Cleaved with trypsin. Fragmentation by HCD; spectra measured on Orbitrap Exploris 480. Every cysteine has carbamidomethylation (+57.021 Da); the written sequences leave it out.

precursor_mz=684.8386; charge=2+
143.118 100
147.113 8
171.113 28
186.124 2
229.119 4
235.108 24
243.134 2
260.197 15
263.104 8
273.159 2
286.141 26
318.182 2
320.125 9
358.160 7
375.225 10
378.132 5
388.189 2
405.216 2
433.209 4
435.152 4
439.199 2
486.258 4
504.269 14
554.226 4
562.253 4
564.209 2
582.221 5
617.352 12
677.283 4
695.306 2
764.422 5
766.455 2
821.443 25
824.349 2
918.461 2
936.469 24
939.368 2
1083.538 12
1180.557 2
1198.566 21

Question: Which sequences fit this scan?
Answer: GIDFDGFIEDLK (99%)

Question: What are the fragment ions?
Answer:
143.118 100 a2
147.113 8 y1
171.113 28 b2
186.124 2 n/a
229.119 4 internal ID
235.108 24 internal DF-CO
243.134 2 internal IE
260.197 15 y2
263.104 8 internal DF
273.159 2 n/a
286.141 26 b3
318.182 2 internal GFI
320.125 9 internal FDG
358.160 7 internal IED
375.225 10 y3
378.132 5 internal DFD
388.189 2 n/a
405.216 2 a4
433.209 4 b4
435.152 4 internal DFDG
439.199 2 n/a
486.258 4 y4-H2O
504.269 14 y4
554.226 4 n/a
562.253 4 n/a
564.209 2 n/a
582.221 5 n/a
617.352 12 y5
677.283 4 n/a
695.306 2 n/a
764.422 5 y6
766.455 2 n/a
821.443 25 y7
824.349 2 n/a
918.461 2 y8-H2O
936.469 24 y8
939.368 2 n/a
1083.538 12 y9
1180.557 2 y10-H2O
1198.566 21 y10

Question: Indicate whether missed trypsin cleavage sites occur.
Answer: It has none.